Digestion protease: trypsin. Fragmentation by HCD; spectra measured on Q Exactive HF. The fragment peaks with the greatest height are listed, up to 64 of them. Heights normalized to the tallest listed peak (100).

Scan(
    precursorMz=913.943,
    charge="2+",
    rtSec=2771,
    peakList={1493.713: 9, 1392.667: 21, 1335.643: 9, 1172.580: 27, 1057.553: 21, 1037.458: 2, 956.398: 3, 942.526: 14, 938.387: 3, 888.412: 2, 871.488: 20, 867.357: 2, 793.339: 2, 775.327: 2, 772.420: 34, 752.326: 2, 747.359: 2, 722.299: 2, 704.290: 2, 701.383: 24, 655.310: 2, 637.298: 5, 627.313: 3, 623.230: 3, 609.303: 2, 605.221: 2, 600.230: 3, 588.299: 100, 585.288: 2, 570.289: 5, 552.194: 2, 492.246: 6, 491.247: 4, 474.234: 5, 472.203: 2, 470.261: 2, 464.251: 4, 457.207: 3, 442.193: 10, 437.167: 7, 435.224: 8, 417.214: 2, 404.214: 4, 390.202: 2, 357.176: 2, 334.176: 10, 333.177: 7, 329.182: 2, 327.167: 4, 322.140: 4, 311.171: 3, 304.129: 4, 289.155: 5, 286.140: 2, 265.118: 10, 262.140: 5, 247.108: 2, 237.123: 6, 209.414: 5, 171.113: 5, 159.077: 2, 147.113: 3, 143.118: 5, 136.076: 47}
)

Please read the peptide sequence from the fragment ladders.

Precursor m/z 913.943, charge 2+, neutral mass 1825.871 Da.

y ions in order from the C-terminus, measured from water plus a proton (19.018):
y1 147.113: +128.095 = K
y2 262.140: +115.027 = D
y3 333.177: +71.037 = A
y4 404.214: +71.037 = A
y5 491.247: +87.033 = S
y6 588.299: +97.052 = P
y7 701.383: +113.084 = L/I
y8 772.420: +71.037 = A
y9 871.488: +99.068 = V
y10 942.526: +71.038 = A
y11 1057.553: +115.027 = tentatively D
y12 1172.580: +115.027 = D
y13 1335.643: +163.063 = Y
y14 1392.667: +57.024 = G
y15 1493.713: +101.046 = T
How far from the last y ion to MH+? 333.17 = a gap that could be F + W

The b-ion series, read from the N-terminus, with a start of 1.007 (one proton):
b2 171.113: +170.106 = a gap that could be A + V, or G + L/I
b3 334.176: +163.063 = Y
b4 435.224: +101.048 = T
b5 492.246: +57.022 = G
b6 655.310: +163.064 = Y
b ion 956.398: +301.088 = a gap that could be D + W

Combined: <gap 170.106>YTGYD<gap 115.027>AVALPSAADK. These steps give only the mass of each gap. Leu and Ile weigh the same, so both are written L.

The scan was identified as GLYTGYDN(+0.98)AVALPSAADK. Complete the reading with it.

- GL: calculated 170.106, observed 170.106
- N(+0.98): calculated 115.027, observed 115.027
Peptide mass: 1825.873 Da (calculated).

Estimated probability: 0.99
Fragment assignments:
147.113,y1+
262.140,y2+
333.177,y3+
404.214,y4+
491.247,y5+
588.299,y6+
701.383,y7+
772.420,y8+
871.488,y9+
942.526,y10+
1057.553,y11+
1172.580,y12+
1335.643,y13+
1392.667,y14+
1493.713,y15+
747.359,y15++
171.113,b2+
334.176,b3+
435.224,b4+
492.246,b5+
655.310,b6+
956.398,b9+
570.289,y6-H2O+
417.214,b4-H2O+
474.234,b5-H2O+
637.298,b6-H2O+
752.326,b7-H2O+
867.357,b8-H2O+
938.387,b9-H2O+
1037.458,b10-H2O+
143.118,a2+
464.251,a5+
627.313,a6+
159.077,internal TG
237.123,internal YT-CO
247.108,internal YT-H2O
265.118,internal YT
286.140,internal N(+0.98)AV
304.129,internal YTG-H2O
322.140,internal YTG
327.167,internal PSAA
357.176,internal N(+0.98)AVA
437.167,internal TGYD
442.193,internal PSAAD
136.076,imm(Y)